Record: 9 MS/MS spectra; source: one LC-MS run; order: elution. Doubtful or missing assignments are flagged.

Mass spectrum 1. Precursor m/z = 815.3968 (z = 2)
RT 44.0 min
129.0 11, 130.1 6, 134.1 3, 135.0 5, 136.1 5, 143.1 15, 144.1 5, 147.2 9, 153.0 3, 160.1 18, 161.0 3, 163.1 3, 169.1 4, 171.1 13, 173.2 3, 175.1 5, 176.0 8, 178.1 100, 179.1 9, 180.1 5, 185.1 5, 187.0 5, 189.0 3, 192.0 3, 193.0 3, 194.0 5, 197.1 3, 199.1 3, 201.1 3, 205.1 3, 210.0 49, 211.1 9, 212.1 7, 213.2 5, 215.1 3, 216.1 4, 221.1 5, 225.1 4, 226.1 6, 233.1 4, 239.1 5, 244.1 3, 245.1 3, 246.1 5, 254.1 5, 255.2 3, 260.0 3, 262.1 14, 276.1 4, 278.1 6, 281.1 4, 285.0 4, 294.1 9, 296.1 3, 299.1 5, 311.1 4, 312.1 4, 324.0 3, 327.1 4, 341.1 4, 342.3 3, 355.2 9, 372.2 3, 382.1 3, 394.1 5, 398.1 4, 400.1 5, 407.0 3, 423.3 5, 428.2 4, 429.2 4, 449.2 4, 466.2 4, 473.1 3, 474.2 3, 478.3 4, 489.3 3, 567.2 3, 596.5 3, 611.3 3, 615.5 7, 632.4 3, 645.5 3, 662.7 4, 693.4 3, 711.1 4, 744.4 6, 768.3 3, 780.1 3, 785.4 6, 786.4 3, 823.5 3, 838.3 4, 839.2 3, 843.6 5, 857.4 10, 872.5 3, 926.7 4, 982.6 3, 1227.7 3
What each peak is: 147.2 = y1, 294.1 = y2, 478.3 = y4, 615.5 = y5, 744.4 = y6, 872.5 = y7, 171.1 = b2, 129.0 = y1-H2O, 153.0 = b2-H2O, 254.1 = b3-H2O, 611.3 = b6-H2O, 143.1 = a2, 244.1 = a3
What it could be:
- GLTNQDEQEHALFK (90%)

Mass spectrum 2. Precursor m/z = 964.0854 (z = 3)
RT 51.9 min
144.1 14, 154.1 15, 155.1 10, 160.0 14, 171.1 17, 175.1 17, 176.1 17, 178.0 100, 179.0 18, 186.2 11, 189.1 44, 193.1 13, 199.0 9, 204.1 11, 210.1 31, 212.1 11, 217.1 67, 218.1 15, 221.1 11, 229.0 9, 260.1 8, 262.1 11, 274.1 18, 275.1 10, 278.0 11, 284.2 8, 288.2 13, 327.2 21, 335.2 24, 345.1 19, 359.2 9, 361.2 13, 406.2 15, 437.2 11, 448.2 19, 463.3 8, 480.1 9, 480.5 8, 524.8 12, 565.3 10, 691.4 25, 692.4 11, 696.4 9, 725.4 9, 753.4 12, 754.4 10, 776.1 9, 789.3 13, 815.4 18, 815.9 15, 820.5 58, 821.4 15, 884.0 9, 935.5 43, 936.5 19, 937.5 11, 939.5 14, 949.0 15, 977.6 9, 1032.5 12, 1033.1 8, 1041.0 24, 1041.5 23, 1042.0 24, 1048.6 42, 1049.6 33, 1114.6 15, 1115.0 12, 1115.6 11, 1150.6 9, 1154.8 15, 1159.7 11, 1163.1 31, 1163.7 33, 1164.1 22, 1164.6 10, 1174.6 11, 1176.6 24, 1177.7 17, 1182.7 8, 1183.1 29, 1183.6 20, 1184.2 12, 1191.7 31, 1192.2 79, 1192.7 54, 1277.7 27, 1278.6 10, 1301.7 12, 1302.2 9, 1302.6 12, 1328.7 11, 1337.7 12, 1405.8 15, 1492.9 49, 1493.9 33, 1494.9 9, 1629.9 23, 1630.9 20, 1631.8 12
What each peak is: 175.1 = y1, 361.2 = y2, 448.2 = y3, 691.4 = y5, 820.5 = y6, 935.5 = y7, 1048.6 = y8, 1176.6 = y9, 1277.7 = y10, 1405.8 = y11, 1492.9 = y12, 1629.9 = y13, 815.4 = y13++, 884.0 = y14++, 1041.0 = y17++, 1114.6 = y18++, 1163.1 = y19++, 776.1 = y19+++, 1191.7 = y20++, 1301.7 = y22++, 217.1 = b2, 288.2 = b3, 565.3 = b6, 1159.7 = y9-NH3, 327.2 = b4-H2O, 189.1 = a2, 692.4 = y5 isotope, 821.4 = y6 isotope, 936.5 = y7 isotope, 1049.6 = y8 isotope, 1177.7 = y9 isotope, 1278.6 = y10 isotope, 1493.9 = y12 isotope, 1630.9 = y13 isotope
What it could be:
- SEAGYGPFGQEHHSQTQLDENESWR via the M+1 peak (55%)
- SEAGYGPFGQ(+0.98)EHHSQTQLDENESWR (10%)
- SEAGYGPFGQEHHSQTQ(+0.98)LDENESWR (10%)
- SEAGYGPFGQEHHSQ(+0.98)TQLDENESWR (5%)

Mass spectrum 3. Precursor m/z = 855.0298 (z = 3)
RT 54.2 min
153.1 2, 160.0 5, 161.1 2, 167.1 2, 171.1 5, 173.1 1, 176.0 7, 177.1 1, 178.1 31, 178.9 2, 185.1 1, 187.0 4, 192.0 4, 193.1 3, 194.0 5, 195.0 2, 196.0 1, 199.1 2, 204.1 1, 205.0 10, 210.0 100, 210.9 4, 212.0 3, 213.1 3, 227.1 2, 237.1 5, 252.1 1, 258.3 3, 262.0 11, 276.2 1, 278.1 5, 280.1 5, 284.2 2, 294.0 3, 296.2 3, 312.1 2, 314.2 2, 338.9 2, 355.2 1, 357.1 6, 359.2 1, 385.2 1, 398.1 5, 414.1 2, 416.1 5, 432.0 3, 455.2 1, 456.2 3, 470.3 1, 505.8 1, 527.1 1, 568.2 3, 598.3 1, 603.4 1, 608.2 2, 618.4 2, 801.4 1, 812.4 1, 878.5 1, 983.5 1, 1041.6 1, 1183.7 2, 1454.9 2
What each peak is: 199.1 = b2, 314.2 = b3, 258.3 = y2-H2O, 296.2 = b3-H2O, 171.1 = a2, 357.1 = a4, 456.2 = a5
What it could be:
- TPDAVDGC(+57.02)H(+57.02)VSC(+57.02)SELMENDIEK (30%)
- TPDAVD(+57.02)GC(+57.02)HVSC(+57.02)SELMENDIEK (5%)
Same sequence; the site is what is uncertain.

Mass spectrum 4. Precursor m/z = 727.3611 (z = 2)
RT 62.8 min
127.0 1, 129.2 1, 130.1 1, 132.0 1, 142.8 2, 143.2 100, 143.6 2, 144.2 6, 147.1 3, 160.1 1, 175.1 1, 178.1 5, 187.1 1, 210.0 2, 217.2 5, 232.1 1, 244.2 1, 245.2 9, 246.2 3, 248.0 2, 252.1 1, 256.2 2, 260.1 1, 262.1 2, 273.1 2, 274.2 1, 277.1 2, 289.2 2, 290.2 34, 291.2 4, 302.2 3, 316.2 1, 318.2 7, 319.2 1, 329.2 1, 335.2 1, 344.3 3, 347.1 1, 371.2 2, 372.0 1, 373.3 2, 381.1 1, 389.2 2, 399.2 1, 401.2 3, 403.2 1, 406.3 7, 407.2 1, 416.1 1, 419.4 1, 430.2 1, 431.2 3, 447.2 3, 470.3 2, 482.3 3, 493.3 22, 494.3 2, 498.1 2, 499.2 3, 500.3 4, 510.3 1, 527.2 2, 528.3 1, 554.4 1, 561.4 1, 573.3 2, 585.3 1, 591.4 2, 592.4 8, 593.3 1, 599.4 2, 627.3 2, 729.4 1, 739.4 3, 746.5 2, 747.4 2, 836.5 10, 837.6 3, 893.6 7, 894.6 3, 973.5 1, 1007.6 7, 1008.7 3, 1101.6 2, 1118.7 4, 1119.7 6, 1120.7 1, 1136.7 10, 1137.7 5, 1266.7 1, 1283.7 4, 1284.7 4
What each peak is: 147.1 = y1, 406.3 = y3, 493.3 = y4, 592.4 = y5, 739.4 = y6, 836.5 = y7, 893.6 = y8, 1007.6 = y9, 1136.7 = y10, 1283.7 = y11, 318.2 = b2, 447.2 = b3, 1119.7 = y10-NH3, 143.2 = a1, 290.2 = a2, 407.2 = y3 isotope, 494.3 = y4 isotope, 593.3 = y5 isotope, 837.6 = y7 isotope, 894.6 = y8 isotope, 1008.7 = y9 isotope, 1120.7 = y10-NH3 isotope, 1137.7 = y10 isotope, 1284.7 = y11 isotope
What it could be:
- (+57.02)-IFENGPFVSC(+57.02)VK (85%)

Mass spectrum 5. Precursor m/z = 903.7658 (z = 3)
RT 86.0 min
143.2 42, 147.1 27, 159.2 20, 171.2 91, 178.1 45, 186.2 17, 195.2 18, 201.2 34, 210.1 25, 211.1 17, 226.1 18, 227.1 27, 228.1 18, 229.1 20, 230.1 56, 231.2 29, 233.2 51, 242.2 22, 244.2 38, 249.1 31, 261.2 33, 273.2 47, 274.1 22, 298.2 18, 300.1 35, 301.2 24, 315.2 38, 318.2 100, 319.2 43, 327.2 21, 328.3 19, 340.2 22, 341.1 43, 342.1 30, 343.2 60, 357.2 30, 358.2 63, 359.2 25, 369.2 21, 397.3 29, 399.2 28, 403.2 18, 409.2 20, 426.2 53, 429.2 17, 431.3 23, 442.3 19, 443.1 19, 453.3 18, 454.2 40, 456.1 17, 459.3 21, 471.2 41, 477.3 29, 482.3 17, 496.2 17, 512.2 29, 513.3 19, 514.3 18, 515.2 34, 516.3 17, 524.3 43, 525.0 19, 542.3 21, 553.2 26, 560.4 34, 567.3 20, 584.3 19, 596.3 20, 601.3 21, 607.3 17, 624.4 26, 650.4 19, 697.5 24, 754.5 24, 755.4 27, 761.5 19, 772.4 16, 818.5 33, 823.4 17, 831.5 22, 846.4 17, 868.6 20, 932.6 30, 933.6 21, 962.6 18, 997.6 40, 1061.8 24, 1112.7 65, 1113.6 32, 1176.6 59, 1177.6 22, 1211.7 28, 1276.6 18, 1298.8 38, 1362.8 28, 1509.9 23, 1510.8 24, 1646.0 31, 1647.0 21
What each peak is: 147.1 = y1, 477.3 = y5, 624.4 = y6, 761.5 = y7, 818.5 = y8, 932.6 = y9, 1061.8 = y10, 1176.6 = y11, 426.2 = y12+++, 1362.8 = y13, 1509.9 = y14, 755.4 = y14++, 171.2 = b2, 318.2 = b3, 431.3 = b4, 459.3 = y5-H2O, 607.3 = y6-NH3, 300.1 = b3-H2O, 542.3 = b5-NH3, 143.2 = a2, 933.6 = y9 isotope, 1177.6 = y11 isotope, 1510.8 = y14 isotope
What it could be:
- GLFLQDNIVAEFSVDENGHM(+15.99)SATAK (99%)

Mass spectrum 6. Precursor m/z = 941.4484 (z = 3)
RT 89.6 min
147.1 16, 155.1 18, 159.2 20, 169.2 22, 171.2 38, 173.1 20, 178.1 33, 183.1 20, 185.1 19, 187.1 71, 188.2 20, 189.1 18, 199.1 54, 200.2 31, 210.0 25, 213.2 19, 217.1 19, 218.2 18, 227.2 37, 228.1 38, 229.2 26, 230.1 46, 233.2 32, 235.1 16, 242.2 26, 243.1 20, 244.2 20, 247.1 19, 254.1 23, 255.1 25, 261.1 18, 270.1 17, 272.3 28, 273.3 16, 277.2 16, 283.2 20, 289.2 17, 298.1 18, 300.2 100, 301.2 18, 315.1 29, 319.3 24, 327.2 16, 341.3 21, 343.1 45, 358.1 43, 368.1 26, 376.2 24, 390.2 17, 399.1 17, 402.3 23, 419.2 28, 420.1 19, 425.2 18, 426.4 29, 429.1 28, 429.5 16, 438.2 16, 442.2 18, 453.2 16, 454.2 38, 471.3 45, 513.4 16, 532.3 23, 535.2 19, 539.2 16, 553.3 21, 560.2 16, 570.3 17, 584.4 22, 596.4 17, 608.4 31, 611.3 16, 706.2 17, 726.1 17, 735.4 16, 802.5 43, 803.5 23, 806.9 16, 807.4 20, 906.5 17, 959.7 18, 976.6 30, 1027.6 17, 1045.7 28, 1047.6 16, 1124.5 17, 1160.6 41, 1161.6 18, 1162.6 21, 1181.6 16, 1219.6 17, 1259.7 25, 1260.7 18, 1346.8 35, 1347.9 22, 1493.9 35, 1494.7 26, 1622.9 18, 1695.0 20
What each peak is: 147.1 = y1, 319.3 = y3, 390.2 = y4, 608.4 = y6, 802.5 = y8, 1045.7 = y10, 1160.6 = y11, 1259.7 = y12, 1346.8 = y13, 1493.9 = y14, 1622.9 = y15, 187.1 = b2, 300.2 = b3, 1027.6 = y10-H2O, 169.2 = b2-H2O, 159.2 = a2, 272.3 = a3, 1161.6 = y11 isotope, 1260.7 = y12 isotope, 1347.9 = y13 isotope, 1494.7 = y14 isotope
What it could be:
- EGLFLQDNIVAEFSVDENGHMSATAK (99%)

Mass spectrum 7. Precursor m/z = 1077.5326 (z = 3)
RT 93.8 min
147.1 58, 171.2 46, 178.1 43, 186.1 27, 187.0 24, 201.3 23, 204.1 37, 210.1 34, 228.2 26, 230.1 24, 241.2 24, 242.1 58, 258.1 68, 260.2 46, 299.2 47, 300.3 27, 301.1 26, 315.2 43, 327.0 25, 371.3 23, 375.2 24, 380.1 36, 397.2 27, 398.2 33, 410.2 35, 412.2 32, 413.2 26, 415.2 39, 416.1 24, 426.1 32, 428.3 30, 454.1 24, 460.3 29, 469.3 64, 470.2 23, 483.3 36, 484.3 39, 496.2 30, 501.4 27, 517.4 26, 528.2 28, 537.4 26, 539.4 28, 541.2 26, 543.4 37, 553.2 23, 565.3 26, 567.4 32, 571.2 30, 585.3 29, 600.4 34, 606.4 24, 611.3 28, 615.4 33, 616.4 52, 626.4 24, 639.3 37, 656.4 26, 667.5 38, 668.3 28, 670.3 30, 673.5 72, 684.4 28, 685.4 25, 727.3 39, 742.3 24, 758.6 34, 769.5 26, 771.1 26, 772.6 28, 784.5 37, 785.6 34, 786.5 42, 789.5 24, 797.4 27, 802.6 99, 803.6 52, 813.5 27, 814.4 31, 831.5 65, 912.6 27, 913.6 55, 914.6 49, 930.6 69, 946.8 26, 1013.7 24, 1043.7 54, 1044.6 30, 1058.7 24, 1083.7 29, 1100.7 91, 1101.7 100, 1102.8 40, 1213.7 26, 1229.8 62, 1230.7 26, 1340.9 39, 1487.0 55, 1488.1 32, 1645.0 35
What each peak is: 147.1 = y1, 260.2 = y2, 501.4 = y4, 616.4 = y5, 673.5 = y6, 802.6 = y7, 1043.7 = y9, 1100.7 = y10, 1229.8 = y11, 1645.0 = y15, 186.1 = b3, 415.2 = b5, 571.2 = b7, 684.4 = b8, 831.5 = b9, 1058.7 = b12, 1083.7 = y10-NH3, 397.2 = b5-H2O, 667.5 = b8-NH3, 813.5 = b9-H2O, 656.4 = y6-NH3 or a8, 912.6 = y8-H2O or b10-H2O, 913.6 = b10-NH3 or y8-NH3, 930.6 = y8 or b10, 803.6 = y7 isotope, 1044.6 = y9 isotope, 1230.7 = y11 isotope
What it could be:
- AGGNDVGIFVAGIQEGTSAEQEGLQEGDQILK (50%)
- AGGNDVGLFVAGIQEGTSAEQEGLQEGDQILK (50%)
The sequence fits with Ile and with Leu.

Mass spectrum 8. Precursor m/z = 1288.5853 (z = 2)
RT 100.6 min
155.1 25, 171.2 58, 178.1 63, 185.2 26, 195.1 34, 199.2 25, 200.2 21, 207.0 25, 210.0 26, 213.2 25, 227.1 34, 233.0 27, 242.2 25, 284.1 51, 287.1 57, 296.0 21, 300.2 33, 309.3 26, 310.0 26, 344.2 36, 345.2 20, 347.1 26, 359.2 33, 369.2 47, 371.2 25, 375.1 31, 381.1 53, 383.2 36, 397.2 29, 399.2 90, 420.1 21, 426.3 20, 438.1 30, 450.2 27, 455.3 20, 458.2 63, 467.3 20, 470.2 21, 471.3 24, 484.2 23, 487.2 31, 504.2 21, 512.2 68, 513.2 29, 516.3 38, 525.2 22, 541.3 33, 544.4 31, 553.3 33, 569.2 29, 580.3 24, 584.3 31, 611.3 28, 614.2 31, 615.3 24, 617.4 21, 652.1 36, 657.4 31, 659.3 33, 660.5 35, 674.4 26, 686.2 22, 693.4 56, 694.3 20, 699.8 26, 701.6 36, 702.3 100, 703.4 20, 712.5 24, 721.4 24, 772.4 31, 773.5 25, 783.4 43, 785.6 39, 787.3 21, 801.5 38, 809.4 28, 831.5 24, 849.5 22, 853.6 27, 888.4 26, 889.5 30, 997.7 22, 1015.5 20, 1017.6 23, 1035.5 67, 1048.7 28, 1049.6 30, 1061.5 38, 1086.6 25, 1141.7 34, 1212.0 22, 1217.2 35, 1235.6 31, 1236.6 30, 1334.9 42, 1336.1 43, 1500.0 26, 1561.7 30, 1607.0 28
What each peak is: 287.1 = y2, 344.2 = y3, 458.2 = y4, 702.3 = y6, 801.5 = y7, 888.4 = y8, 1035.5 = y9, 1235.6 = y11, 1561.7 = y14, 213.2 = b2, 399.2 = b4, 512.2 = b5, 659.3 = b6, 772.4 = b7, 1015.5 = b9, 195.1 = b2-H2O, 381.1 = b4-H2O, 185.2 = a2, 371.2 = a4, 513.2 = b5 isotope, 703.4 = y6 isotope, 1236.6 = y11 isotope
What it could be:
- DPEGLFLQDNIVAEFSVDENGHM (99%)

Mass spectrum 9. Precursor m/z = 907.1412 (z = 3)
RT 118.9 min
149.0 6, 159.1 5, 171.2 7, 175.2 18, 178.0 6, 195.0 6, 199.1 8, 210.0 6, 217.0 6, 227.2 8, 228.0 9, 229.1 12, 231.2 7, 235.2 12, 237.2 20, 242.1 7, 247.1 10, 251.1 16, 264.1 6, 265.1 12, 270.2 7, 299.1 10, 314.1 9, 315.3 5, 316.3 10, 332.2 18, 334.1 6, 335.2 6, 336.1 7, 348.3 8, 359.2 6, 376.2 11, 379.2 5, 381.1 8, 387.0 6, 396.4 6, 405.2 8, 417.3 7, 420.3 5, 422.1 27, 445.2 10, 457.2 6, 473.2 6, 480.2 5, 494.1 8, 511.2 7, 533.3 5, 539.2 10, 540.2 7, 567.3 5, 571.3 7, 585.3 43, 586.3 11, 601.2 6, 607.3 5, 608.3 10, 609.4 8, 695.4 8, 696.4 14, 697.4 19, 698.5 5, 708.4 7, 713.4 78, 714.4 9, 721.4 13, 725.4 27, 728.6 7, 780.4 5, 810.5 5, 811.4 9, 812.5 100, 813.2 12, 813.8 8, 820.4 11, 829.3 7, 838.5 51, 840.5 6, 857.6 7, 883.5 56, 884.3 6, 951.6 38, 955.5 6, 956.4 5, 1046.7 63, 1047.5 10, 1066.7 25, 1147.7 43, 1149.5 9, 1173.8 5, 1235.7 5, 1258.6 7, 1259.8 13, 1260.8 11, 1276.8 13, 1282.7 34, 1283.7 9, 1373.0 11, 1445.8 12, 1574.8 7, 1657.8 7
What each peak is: 175.2 = y1, 728.6 = y6, 857.6 = y7, 1259.8 = y11, 1373.0 = y12, 381.1 = b2, 480.2 = b3, 608.3 = b4, 721.4 = b5, 270.2 = y2-H2O, 840.5 = y7-NH3, 883.5 = y16-H2O++, 1260.8 = y11 isotope
What it could be:
- (+57.02)-YC(+57.02)VQLSQIQGLISSVEEQLAQLR (40%)

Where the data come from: Proteins were proteolysed with trypsin. Fragmentation method: HCD. Low-resolution MS/MS; allow 0.5 m/z on fragment masses.